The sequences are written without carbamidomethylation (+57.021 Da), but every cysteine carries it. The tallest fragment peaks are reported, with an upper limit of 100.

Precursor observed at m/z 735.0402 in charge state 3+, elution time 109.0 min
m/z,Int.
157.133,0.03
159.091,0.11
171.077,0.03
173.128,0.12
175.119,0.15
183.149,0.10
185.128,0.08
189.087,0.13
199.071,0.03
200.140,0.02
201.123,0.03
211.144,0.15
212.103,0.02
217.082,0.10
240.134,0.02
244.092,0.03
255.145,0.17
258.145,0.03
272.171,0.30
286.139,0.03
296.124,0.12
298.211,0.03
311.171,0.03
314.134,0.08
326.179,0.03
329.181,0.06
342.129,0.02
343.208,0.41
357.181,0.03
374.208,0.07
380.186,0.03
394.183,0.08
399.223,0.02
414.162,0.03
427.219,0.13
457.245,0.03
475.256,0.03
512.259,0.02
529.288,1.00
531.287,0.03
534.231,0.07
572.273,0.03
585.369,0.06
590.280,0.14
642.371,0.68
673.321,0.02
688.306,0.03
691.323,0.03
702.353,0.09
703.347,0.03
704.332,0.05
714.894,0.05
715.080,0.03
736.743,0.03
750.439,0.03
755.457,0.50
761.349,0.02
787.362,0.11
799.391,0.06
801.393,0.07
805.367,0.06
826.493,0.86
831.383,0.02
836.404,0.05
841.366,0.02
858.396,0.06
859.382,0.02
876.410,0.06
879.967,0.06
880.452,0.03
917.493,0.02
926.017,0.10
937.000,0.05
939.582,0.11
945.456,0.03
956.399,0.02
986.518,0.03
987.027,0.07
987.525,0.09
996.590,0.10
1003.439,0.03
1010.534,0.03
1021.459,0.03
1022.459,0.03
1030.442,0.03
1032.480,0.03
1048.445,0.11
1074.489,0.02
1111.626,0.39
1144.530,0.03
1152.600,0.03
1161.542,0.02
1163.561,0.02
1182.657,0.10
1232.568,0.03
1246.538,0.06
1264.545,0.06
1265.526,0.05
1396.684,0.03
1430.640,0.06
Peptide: DTPLYTDNTAN[Deamidated]GIALLWAPR
Certainty: secure
Molecular formula: C99H151N25O32
From protein: Pre-mRNA-processing-splicing factor 8 (PRPF8, Q6P2Q9)
Protein's organism: Homo sapiens
Residues whose order the peaks leave open: D1-T2, D7-T9
Annotation: 157.133 int. IA-CO, 159.091 immonium W, 175.119 y1, 183.149 int. PL-CO, 185.128 int. IA, 189.087 a2, 199.071 b2-H2O, 211.144 int. PL, 217.082 b2, 244.092 int. AN[Deamidated]G, 255.145 y2-NH3, 272.171 y2, 286.139 a3, 296.124 b3-H2O, 298.211 int. IAL, 314.134 b3, 326.179 y3-NH3, 343.208 y3, 374.208 int. PLY, 399.223 a4, 427.219 b4, 475.256 int. TPLY, 512.259 y4-NH3, 529.288 y4, 572.273 b5-H2O, 590.280 b5, 642.371 y5, 673.321 b6-H2O, 691.323 b6, 755.457 y6, 826.493 y7, 939.582 y8, 996.590 y9, 1003.439 b9-H2O, 1111.626 y10, 1182.657 y11, 1430.640 b14-H2O

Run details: This one is from Homo sapiens. Enzyme used for proteolysis: trypsin. Ions fragmented via HCD.